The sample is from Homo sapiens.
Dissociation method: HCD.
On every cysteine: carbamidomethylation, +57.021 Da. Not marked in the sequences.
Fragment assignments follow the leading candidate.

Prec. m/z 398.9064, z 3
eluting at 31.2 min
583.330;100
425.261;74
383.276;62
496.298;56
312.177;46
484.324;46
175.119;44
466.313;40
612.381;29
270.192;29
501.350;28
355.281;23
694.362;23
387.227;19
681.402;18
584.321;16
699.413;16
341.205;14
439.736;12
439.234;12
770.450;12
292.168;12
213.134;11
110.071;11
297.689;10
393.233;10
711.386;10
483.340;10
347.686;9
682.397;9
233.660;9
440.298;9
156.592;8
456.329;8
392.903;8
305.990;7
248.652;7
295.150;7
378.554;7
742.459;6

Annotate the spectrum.
110.071 = H immonium, 156.592 = y2++, 175.119 = y1, 213.134 = y3++, 233.660 = b4-H2O++, 248.652 = y4++, 270.192 = b2, 292.168 = y5++, 295.150 = y2-NH3, 297.689 = b5-H2O++, 312.177 = y2, 341.205 = b6-H2O++, 347.686 = y6-NH3++, 355.281 = a3, 383.276 = b3, 392.903 = precursor-H2O+++, 393.233 = precursor-NH3+++, 425.261 = y3, 456.329 = a4, 466.313 = b4-H2O, 484.324 = b4, 496.298 = y4, 583.330 = y5, 612.381 = b5, 681.402 = b6-H2O, 694.362 = y6-NH3, 699.413 = b6, 711.386 = y6, 742.459 = a7, 770.450 = b7

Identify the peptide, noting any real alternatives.
  RLITQSALHR, 99%